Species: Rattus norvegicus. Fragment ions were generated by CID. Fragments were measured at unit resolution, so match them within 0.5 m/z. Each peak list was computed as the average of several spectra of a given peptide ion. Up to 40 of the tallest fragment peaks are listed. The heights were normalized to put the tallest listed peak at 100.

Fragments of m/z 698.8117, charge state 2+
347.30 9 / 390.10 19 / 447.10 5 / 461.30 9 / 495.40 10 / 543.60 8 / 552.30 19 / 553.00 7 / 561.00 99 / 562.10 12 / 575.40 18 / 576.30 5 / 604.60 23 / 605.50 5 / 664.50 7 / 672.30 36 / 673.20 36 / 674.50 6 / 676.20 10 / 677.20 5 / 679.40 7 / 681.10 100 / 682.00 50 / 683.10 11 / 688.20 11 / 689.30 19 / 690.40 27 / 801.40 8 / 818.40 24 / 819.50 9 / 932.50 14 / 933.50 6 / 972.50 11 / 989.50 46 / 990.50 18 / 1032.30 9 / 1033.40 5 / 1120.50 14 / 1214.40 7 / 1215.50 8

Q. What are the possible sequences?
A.
1. EFMGNQDNNSLK (confidence 99%)

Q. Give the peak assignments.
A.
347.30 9 [y3] / 390.10 19 [b3-18] / 447.10 5 [b4-18] / 461.30 9 [y4] / 495.40 10 [y9^2+] / 543.60 8 [none] / 552.30 19 [none] / 553.00 7 [none] / 561.00 99 [y10^2+] / 562.10 12 [none] / 575.40 18 [y5] / 576.30 5 [y5 isotope] / 604.60 23 [none] / 605.50 5 [none] / 664.50 7 [none] / 672.30 36 [none] / 673.20 36 [none] / 674.50 6 [none] / 676.20 10 [none] / 677.20 5 [none] / 679.40 7 [a6] / 681.10 100 [none] / 682.00 50 [none] / 683.10 11 [none] / 688.20 11 [none] / 689.30 19 [b6-18] / 690.40 27 [y6] / 801.40 8 [y7-17] / 818.40 24 [y7] / 819.50 9 [y7 isotope] / 932.50 14 [y8] / 933.50 6 [y8 isotope] / 972.50 11 [y9-17] / 989.50 46 [y9] / 990.50 18 [y9 isotope] / 1032.30 9 [none] / 1033.40 5 [none] / 1120.50 14 [y10] / 1214.40 7 [none] / 1215.50 8 [none]

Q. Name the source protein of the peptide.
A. Lactadherin (Mfge8, P70490), residues 223 to 234.